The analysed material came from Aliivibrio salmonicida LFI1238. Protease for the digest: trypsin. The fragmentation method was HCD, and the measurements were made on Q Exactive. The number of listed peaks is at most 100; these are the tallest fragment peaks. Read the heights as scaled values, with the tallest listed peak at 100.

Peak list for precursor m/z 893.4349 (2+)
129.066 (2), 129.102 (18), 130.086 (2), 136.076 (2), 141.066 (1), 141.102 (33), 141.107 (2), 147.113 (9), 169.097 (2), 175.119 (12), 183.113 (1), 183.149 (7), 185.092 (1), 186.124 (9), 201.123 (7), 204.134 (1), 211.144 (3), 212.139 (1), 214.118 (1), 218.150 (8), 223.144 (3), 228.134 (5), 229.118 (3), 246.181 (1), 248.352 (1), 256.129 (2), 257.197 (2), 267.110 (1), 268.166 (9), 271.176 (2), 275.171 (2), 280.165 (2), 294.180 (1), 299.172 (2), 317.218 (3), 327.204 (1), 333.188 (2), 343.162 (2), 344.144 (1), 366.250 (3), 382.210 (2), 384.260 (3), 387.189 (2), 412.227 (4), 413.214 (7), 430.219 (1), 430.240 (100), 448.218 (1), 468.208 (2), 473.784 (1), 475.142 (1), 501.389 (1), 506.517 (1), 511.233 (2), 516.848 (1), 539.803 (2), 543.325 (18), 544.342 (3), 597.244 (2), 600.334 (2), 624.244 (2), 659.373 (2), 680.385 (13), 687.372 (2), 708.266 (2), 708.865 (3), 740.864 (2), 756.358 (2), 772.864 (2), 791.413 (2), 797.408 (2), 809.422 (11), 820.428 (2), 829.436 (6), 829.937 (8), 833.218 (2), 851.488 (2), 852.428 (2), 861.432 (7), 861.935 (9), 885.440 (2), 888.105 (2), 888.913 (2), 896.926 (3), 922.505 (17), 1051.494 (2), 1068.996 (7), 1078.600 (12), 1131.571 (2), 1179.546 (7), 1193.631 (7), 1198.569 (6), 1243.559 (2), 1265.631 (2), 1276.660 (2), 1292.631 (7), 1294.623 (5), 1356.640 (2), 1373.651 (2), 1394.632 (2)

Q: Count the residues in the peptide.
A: Residue count: 17.

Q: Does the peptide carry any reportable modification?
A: Yes. Reportable: oxidation on M5 and oxidation on M6.

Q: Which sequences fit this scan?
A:
* AGLGM[Oxidation]M[Oxidation]DGVLEHIPSAR: secure, 99%

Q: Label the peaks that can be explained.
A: y4 (430.24), y5 (543.33), y8 (922.51), y6 (680.39), y10 (1078.60), y1 (175.12), y7 (809.42), p-CH4SO^2 13C (861.94), y11 (1193.63), p-CH4SO^2 (861.43), b13-CH4SO (1292.63), y4-NH3 (413.21), internal-IP-CO (183.15), b12-CH4SO (1179.55), internal-GLG (228.13), y4-H2O (412.23), internal-IP (211.14), y14-CH4SO^2 (740.86), y12-CH4SO (1276.66), b13 (1356.64), b4 (299.17), y10^2 (539.80), y3 (333.19), b5-CH4SO (382.21), b7 (708.27), y14^2 (772.86), y7-H2O (791.41), b2 (129.07), a4 (271.18), internal-PSA (256.13), internal-EH (267.11), internal-PS (185.09)

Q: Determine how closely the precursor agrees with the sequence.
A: By calculation the m/z is 893.4347, which means an error of +0.2 ppm.